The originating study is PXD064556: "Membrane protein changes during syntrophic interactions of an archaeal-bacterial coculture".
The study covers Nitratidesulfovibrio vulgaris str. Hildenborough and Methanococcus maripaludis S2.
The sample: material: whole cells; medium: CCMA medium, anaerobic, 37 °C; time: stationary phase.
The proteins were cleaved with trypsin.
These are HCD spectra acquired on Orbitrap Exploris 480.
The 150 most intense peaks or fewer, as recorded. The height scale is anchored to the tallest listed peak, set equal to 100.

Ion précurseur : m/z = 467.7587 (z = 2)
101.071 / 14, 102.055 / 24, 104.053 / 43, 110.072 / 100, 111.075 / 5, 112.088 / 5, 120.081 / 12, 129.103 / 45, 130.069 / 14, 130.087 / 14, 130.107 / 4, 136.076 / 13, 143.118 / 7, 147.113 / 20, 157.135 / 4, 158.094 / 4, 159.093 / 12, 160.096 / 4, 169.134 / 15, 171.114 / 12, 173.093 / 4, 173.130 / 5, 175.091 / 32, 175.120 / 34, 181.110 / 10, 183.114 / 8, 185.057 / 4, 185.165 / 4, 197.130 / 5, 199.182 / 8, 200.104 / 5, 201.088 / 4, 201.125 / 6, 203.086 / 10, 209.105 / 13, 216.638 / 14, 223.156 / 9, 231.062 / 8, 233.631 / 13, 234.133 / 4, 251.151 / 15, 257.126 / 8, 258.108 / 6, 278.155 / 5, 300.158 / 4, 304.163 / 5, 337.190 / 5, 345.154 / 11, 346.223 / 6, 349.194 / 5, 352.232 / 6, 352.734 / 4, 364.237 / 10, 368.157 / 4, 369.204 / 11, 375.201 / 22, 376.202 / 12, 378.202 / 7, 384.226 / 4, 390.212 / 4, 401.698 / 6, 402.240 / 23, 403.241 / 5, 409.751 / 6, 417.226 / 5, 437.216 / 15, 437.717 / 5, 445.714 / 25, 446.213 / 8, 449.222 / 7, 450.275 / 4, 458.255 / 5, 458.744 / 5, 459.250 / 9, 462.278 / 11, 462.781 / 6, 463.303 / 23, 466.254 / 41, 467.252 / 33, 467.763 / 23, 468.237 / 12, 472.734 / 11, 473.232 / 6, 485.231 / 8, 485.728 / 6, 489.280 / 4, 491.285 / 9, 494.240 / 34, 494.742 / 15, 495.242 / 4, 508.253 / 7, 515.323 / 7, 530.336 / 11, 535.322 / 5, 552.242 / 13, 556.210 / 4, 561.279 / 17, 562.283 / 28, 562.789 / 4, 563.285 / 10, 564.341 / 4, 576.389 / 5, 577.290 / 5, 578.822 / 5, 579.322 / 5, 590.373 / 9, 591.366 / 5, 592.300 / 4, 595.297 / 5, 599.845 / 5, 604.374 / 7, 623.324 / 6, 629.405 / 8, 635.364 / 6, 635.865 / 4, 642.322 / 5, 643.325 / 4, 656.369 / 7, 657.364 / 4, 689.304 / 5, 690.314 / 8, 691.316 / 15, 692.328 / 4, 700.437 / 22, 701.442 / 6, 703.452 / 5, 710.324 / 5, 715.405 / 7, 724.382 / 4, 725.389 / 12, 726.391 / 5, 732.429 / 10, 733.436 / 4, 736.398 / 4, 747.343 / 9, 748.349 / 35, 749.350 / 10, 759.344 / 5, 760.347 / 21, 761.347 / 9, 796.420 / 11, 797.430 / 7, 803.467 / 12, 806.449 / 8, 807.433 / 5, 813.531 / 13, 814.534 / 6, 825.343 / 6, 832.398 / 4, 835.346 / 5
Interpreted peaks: 147.113 y_1 +K, 378.202 y_4 +SGS, 491.285 y_5 +L, 604.374 y_6 +L, 732.429 y_7 +Q, 803.467 y_8 +A, 402.240 y_8^2+, 203.086 b_2 +MA, 129.103 y_1-18, 130.087 y_1-17, 715.405 y_7-17, 175.091 a_2, 459.250 p-17^2+, 101.071 Q immonium, 104.053 M immonium, 130.107 y_1-18 M+1, 733.436 y_7 M+1
Matches:
#1 MAQLLSGSK - very strong
Molecular formula: C39H71N11O13S
Calculated mass: 933.4954 Da
Precursor error: +8.0 ppm
Backbone bonds with an ion: 6 of 8
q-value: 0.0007
Protein: Archaeal Lon protease (lon, Q6LY07)
Protein positions: 359-367
Species: Methanococcus maripaludis
Probable co-eluting peptide: HLLVIDDEPGHR (3+, m/z 467.59): 175.120 y_1, 251.151 b_2, 364.237 b_3, 369.204 y_3, 463.303 b_4, 466.254 y_4, 576.389 b_5, 595.297 y_5, 710.324 y_6, 806.449 b_7